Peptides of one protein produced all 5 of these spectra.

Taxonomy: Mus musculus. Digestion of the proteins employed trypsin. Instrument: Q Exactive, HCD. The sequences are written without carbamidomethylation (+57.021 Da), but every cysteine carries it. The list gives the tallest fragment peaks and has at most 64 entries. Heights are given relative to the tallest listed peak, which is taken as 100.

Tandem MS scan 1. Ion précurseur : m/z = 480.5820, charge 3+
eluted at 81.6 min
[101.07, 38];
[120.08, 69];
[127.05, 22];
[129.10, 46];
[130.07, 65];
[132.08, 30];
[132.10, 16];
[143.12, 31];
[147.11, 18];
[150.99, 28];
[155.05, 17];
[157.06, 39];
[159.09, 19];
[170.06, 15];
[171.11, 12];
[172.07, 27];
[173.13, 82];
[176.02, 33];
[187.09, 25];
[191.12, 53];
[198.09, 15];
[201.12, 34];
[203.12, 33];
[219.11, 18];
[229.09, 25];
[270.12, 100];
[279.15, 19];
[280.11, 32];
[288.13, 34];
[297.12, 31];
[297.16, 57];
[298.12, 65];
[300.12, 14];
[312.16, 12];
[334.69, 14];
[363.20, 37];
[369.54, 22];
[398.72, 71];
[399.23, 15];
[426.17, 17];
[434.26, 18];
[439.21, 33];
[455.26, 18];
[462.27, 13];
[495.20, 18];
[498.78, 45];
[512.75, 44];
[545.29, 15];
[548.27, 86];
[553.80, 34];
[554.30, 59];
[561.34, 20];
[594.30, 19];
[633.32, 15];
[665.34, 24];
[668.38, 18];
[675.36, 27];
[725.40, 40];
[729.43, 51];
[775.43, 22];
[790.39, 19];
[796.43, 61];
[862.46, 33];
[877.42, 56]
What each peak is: y1 +L = 132.10 | y4 +SSK = 434.26 | y6 +PH = 668.38 | y6(2+) = 334.69 | y7 +G = 725.40 | y7(2+) = 363.20 | y8 +A = 796.43 | y8(2+) = 398.72 | y9(2+) +L = 455.26 | y10(2+) +S = 498.78 | y5-NH3 = 554.30 | y11-H2O(2+) = 553.80 | b2-H2O = 298.12 | a2 = 288.13 | immonium Q = 101.07 | immonium W = 159.09
Matches:
- EWQSLAGPHSSKL (firm, 99%)

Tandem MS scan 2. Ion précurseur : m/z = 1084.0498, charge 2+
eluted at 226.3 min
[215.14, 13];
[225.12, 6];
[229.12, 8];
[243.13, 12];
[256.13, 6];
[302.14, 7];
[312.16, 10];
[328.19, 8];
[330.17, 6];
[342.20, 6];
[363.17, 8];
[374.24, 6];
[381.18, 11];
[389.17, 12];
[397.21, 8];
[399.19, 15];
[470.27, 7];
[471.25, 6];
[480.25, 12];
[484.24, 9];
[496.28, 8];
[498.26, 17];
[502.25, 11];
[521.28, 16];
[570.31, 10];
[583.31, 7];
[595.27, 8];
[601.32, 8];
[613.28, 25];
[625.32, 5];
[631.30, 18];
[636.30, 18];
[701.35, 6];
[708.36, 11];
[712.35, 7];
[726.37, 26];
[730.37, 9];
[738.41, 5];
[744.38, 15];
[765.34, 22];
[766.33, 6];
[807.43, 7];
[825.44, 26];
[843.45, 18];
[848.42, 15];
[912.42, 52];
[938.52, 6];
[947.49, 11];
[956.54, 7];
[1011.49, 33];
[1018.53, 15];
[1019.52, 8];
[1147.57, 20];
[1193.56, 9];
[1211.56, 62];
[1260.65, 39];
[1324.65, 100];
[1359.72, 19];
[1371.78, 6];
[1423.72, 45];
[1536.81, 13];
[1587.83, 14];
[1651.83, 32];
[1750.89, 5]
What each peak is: y3 +NLK = 374.24 | y4 +M(ox) = 521.28 | y5 +D = 636.30 | y6 +E = 765.34 | y7 +F = 912.42 | y8 +V = 1011.49 | y10 +EA = 1211.56 | y11 +I = 1324.65 | y12 +V = 1423.72 | y13 +L = 1536.81 | y14 +D = 1651.83 | y15 +V = 1750.89 | y18(2+) +LSS = 1019.52 | b2 +EL = 243.13 | b3 +S = 330.17 | b6 +SVD = 631.30 | b7 +L = 744.38 | b8 +V = 843.45 | b9 +I = 956.54 | y6-CH4SO = 701.35 | y7-CH4SO = 848.42 | y8-CH4SO = 947.49 | y9-CH4SO = 1018.53 | y10-CH4SO = 1147.57 | y10-H2O = 1193.56 | y11-CH4SO = 1260.65 | y12-CH4SO = 1359.72 | y14-CH4SO = 1587.83 | b2-H2O = 225.12 | b3-H2O = 312.16 | b4-H2O = 399.19 | b5-H2O = 498.26 | b6-H2O = 613.28 | b7-H2O = 726.37 | b8-H2O = 825.44 | b9-H2O = 938.52 | a2 = 215.14 | DL internal = 229.12 | SVD internal = 302.14 | VDL internal = 328.19 | VIE internal = 342.20 | SSVD internal = 389.17
Matches:
- ELSSVDLVIEAVFEDM(ox)NLK (firm, 99%)

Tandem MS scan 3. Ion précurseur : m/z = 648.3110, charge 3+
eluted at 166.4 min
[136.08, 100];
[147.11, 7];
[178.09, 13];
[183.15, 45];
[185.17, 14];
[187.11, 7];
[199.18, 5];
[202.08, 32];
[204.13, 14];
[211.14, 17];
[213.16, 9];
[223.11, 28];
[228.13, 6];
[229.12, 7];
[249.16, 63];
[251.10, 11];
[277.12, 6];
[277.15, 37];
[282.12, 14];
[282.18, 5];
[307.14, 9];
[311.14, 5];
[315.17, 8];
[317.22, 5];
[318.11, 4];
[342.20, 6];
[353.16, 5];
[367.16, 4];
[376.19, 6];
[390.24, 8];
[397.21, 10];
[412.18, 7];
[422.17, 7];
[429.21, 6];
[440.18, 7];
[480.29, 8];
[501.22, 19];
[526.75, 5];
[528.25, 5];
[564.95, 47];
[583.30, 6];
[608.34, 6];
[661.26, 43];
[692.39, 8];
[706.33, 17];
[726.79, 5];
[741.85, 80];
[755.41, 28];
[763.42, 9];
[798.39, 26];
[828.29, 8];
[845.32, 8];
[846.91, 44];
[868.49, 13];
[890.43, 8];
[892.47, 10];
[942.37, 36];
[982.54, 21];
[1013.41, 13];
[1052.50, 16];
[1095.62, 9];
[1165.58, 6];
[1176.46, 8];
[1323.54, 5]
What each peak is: y1 +K = 147.11 | y6 = 692.39 | y7 +A = 763.42 | y8 +E = 892.47 | y9 +C = 1052.50 | y9(2+) = 526.75 | y10 +L = 1165.58 | y10(2+) = 583.30 | y12(2+) +DM = 706.33 | y13(2+) +A = 741.85 | y14(2+) +I = 798.39 | y15(2+) +P = 846.91 | y15(3+) = 564.95 | y16(2+) +S = 890.43 | b2 +YS = 251.10 | y3-NH3 = 315.17 | a2 = 223.11 | PIA internal = 282.18 | ADM internal = 318.11 | PIAD internal = 397.21 | PIADM internal = 528.25 | immonium Y = 136.08
Matches:
- YSPIADMLCEAGRFGQK (good, 95%)
Further peaks fit a co-eluting peptide: SNLNIFQYIGK, 2+, precursor 648.85. Ions: b2 = 202.08 | y2 = 204.13 | y3 = 317.22 | b4 = 429.21 | y4 = 480.29 | y5 = 608.34 | y6 = 755.41 | y7 = 868.49 | y8 = 982.54 | y9 = 1095.62

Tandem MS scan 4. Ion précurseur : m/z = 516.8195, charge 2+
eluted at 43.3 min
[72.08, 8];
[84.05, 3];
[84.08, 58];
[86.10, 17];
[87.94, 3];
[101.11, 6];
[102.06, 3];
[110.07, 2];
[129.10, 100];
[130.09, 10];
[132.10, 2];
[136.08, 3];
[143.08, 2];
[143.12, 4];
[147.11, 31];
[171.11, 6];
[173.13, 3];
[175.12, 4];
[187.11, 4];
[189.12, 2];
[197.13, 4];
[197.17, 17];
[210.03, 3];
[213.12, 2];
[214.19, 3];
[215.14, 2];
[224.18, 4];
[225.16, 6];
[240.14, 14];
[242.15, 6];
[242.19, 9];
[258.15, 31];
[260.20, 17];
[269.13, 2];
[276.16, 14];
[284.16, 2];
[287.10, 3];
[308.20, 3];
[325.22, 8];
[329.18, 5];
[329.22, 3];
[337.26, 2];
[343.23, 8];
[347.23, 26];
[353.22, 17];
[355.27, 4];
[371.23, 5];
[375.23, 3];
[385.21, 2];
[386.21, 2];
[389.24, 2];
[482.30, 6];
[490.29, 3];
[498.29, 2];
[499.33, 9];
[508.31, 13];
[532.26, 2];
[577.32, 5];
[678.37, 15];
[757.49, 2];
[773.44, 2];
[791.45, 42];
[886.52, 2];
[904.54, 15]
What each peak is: y1 +K = 147.11 | y2 +E = 276.16 | y3 +L = 389.24 | y4 +T = 490.29 | y5 +S = 577.32 | y6 +T = 678.37 | y7 +I = 791.45 | y8 +I = 904.54 | b2 +KI = 242.19 | b3 +I = 355.27 | b7 = 757.49 | b8 +E = 886.52 | y1-H2O = 129.10 | y1-NH3 = 130.09 | y2-H2O = 258.15 | y3-H2O = 371.23 | y7-H2O = 773.44 | b2-H2O = 224.18 | b2-NH3 = 225.16 | b3-H2O = 337.26 | a1 = 101.11 | a2 = 214.19 | parent-NH3(2+) = 508.31 | immonium E-H2O = 84.05 | immonium K-NH3 = 84.08 | immonium L/I = 86.10 | immonium E = 102.06
Matches:
- KIITSTLEK (firm, 99%)

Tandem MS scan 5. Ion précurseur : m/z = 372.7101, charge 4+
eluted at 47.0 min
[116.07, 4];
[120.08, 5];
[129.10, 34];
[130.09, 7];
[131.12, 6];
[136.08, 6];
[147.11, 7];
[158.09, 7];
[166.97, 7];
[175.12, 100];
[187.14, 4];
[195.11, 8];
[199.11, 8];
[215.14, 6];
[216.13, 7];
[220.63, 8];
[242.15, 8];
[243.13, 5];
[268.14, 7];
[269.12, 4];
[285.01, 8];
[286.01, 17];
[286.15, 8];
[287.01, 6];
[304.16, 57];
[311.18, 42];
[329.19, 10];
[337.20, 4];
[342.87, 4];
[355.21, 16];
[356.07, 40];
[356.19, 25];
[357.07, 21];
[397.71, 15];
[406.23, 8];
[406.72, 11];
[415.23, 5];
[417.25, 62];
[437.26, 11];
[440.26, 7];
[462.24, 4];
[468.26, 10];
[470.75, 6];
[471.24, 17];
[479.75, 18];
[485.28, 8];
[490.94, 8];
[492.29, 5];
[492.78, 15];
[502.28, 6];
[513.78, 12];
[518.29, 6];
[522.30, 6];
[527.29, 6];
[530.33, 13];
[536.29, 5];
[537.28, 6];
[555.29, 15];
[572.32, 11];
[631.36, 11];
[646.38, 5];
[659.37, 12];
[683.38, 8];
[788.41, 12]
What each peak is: y1 +R = 175.12 | y2 +E = 304.16 | y3 +L = 417.25 | y4 +I = 530.33 | y5 +E = 659.37 | y6 +E = 788.41 | y8(2+) +SK = 502.28 | b4 = 485.28 | b5 +S = 572.32 | b7(2+) +KE = 415.23 | b8(2+) +E = 479.75 | b9(2+) +I = 536.29 | y1-NH3 = 158.09 | y2-H2O = 286.15 | b2-NH3 = 268.14 | b4-NH3 = 468.26 | b5-NH3 = 555.29 | b6-NH3 = 683.38 | b7-H2O(2+) = 406.23 | b7-NH3(2+) = 406.72 | b8-H2O(2+) = 470.75 | b8-NH3(2+) = 471.24 | b9-H2O(2+) = 527.29 | EI-CO internal = 215.14 | SK internal = 216.13 | EI internal = 243.13
Matches:
- QRSISKEEILER (firm, 99%)

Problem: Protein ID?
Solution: Peroxisomal bifunctional enzyme (Ehhadh, Q9DBM2).

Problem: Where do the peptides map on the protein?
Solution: KIITSTLEK (336-344), ELSSVDLVIEAVFEDMNLK (366-384), YSPIADMLCEAGRFGQK (553-569), QRSISKEEILER (606-617), EWQSLAGPHSSKL (706-718).

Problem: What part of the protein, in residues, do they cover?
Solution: Covered: 70 of 718 residues = 10%.